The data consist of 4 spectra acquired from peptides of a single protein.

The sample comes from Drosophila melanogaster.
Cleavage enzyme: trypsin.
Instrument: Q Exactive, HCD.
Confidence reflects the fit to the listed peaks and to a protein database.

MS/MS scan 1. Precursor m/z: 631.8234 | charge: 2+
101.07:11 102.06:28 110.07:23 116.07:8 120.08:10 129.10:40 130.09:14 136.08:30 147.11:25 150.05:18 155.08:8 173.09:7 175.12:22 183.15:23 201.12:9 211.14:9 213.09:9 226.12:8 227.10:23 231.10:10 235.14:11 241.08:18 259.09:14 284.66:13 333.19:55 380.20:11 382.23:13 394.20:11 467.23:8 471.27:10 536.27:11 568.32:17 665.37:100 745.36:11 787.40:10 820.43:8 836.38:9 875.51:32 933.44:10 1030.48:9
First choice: EEEPLPPPQAR
Estimated confidence: confident, 99%
Lower-ranked matches: none close
Fragment annotation:
101.07 11 imm. Q
102.06 28 a1+
110.07 23 unassigned
116.07 8 unassigned
120.08 10 unassigned
129.10 40 unassigned
130.09 14 unassigned
136.08 30 unassigned
147.11 25 unassigned
150.05 18 unassigned
155.08 8 unassigned
173.09 7 unassigned
175.12 22 y1+
183.15 23 PL-CO internal
201.12 9 unassigned
211.14 9 PL internal
213.09 9 unassigned
226.12 8 PQ internal
227.10 23 EP internal
231.10 10 a2+
235.14 11 unassigned
241.08 18 b2-H2O+
259.09 14 b2+
284.66 13 y5++
333.19 55 y6++
380.20 11 unassigned
382.23 13 unassigned
394.20 11 unassigned
467.23 8 unassigned
471.27 10 y4+
536.27 11 unassigned
568.32 17 y5+
665.37 100 y6+
745.36 11 unassigned
787.40 10 unassigned
820.43 8 unassigned
836.38 9 unassigned
875.51 32 y8+
933.44 10 unassigned
1030.48 9 unassigned

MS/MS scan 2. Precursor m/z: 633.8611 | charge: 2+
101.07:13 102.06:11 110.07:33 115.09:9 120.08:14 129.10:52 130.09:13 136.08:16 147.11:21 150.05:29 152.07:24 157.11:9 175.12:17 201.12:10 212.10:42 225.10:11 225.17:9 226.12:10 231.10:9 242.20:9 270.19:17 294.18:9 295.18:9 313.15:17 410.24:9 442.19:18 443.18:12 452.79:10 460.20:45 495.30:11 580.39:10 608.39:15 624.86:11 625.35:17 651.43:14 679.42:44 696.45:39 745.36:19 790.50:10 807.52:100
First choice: RIPQLAKPNTE
Estimated confidence: confident, 99%
Lower-ranked matches: none close
Fragment annotation:
101.07 13 imm. Q
102.06 11 imm. E
110.07 33 unassigned
115.09 9 unassigned
120.08 14 unassigned
129.10 52 unassigned
130.09 13 unassigned
136.08 16 unassigned
147.11 21 unassigned
150.05 29 unassigned
152.07 24 unassigned
157.11 9 unassigned
175.12 17 unassigned
201.12 10 unassigned
212.10 42 PN internal
225.10 11 unassigned
225.17 9 unassigned
226.12 10 PQ internal
231.10 9 y2-H2O+
242.20 9 a2+
270.19 17 b2+
294.18 9 unassigned
295.18 9 unassigned
313.15 17 PNT internal
410.24 9 PQLA internal
442.19 18 y4-H2O+
443.18 12 y4-NH3+
452.79 10 b8++
460.20 45 y4+
495.30 11 b4+
580.39 10 a5+
608.39 15 b5+
624.86 11 p-H2O++
625.35 17 p-NH3++
651.43 14 a6+
679.42 44 b6+
696.45 39 unassigned
745.36 19 unassigned
790.50 10 b7-NH3+
807.52 100 b7+

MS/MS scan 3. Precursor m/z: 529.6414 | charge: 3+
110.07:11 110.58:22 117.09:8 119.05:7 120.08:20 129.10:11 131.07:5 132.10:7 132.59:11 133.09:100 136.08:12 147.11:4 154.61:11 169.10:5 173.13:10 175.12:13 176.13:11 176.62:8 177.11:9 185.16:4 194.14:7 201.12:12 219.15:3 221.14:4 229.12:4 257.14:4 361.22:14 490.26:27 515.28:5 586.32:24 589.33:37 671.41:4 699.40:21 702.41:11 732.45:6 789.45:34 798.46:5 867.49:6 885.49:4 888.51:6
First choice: KSDLAALVSLVESVR
Estimated confidence: confident, 99%
Lower-ranked matches: none close
Fragment annotation:
110.07 11 unassigned
110.58 22 unassigned
117.09 8 unassigned
119.05 7 unassigned
120.08 20 unassigned
129.10 11 unassigned
131.07 5 unassigned
132.10 7 unassigned
132.59 11 unassigned
133.09 100 unassigned
136.08 12 unassigned
147.11 4 unassigned
154.61 11 unassigned
169.10 5 unassigned
173.13 10 unassigned
175.12 13 y1+
176.13 11 unassigned
176.62 8 unassigned
177.11 9 unassigned
185.16 4 unassigned
194.14 7 unassigned
201.12 12 unassigned
219.15 3 unassigned
221.14 4 unassigned
229.12 4 unassigned
257.14 4 unassigned
361.22 14 y3+
490.26 27 y4+
515.28 5 b5+
586.32 24 b6+
589.33 37 y5+
671.41 4 a7+
699.40 21 b7+
702.41 11 y6+
732.45 6 unassigned
789.45 34 y7+
798.46 5 unassigned
867.49 6 b9-H2O+
885.49 4 unassigned
888.51 6 y8+

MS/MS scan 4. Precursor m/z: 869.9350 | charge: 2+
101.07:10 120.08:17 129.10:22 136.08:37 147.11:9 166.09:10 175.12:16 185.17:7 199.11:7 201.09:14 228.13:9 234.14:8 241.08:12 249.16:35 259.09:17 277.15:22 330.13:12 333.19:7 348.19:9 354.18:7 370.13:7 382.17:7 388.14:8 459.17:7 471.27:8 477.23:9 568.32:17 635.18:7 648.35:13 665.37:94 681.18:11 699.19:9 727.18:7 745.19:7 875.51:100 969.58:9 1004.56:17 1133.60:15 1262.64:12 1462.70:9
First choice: YIAEEEEPLPPPQAR
Estimated confidence: confident, 99%
Lower-ranked matches: none close
Fragment annotation:
101.07 10 imm. Q
120.08 17 unassigned
129.10 22 unassigned
136.08 37 imm. Y
147.11 9 unassigned
166.09 10 unassigned
175.12 16 y1+
185.17 7 unassigned
199.11 7 unassigned
201.09 14 AE internal
228.13 9 unassigned
234.14 8 unassigned
241.08 12 EE-H2O internal
249.16 35 a2+
259.09 17 EE internal
277.15 22 b2+
330.13 12 AEE internal
333.19 7 unassigned
348.19 9 b3+
354.18 7 unassigned
370.13 7 EEE-H2O internal
382.17 7 unassigned
388.14 8 EEE internal
459.17 7 AEEE internal
471.27 8 y4+
477.23 9 b4+
568.32 17 y5+
635.18 7 unassigned
648.35 13 y6-NH3+
665.37 94 y6+
681.18 11 unassigned
699.19 9 unassigned
727.18 7 unassigned
745.19 7 unassigned
875.51 100 y8+
969.58 9 unassigned
1004.56 17 y9+
1133.60 15 y10+
1262.64 12 y11+
1462.70 9 unassigned

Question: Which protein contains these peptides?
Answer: Anastral spindle 2, isoform A (ana2, Q9XZ31).

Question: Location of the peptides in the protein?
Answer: KSDLAALVSLVESVR (194-208), YIAEEEEPLPPPQAR (263-277), EEEPLPPPQAR (267-277), RIPQLAKPNTE (306-316).

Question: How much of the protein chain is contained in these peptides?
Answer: 41 of 420 residues; coverage 10%.